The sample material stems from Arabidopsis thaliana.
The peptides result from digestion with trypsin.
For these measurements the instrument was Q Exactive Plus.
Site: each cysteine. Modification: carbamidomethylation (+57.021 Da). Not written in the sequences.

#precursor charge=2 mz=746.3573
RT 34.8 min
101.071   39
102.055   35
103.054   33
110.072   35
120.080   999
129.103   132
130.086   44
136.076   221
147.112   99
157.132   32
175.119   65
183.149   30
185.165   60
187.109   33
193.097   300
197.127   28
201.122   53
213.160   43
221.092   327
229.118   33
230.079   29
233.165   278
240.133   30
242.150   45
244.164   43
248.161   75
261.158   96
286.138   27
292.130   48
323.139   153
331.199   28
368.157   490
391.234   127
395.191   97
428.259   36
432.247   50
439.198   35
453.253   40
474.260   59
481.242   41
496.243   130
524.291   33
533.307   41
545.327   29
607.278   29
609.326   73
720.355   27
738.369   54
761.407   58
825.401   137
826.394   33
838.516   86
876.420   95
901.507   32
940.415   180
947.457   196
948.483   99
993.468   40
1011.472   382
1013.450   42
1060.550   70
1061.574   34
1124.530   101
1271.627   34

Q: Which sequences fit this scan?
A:
#1 GYFIADSELTM[+15.9949]TK | 0.99

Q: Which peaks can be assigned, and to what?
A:
y1: 147.11
y2: 248.16
y3: 395.19
y4: 496.24
y5: 609.33
y6: 738.37
y7: 825.40
y8: 940.42
y9: 1011.47
y10: 1124.53
y11: 1271.63
b2: 221.09
b3: 368.16
b4: 481.24
y1-H2O: 129.10
y1-NH3: 130.09
y3-CH4SO: 331.20
y4-CH4SO: 432.25
y5-CH4SO: 545.33
y6-H2O: 720.36
y7-CH4SO: 761.41
y9-H2O: 993.47
y10-CH4SO: 1060.55
a2: 193.10
int. FI-CO: 233.17
int. FI: 261.16
imm(E): 102.06
imm(F): 120.08
imm(Y): 136.08

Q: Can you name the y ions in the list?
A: y1, y2, y3, y4, y5, y6, y7, y8, y9, y10 and y11.

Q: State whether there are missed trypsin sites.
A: No site was missed.

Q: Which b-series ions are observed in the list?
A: b2, b3 and b4.

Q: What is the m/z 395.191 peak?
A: m/z: 395.191 | Ion: y3 | Description: the last 3 residues (MTK), charge 1+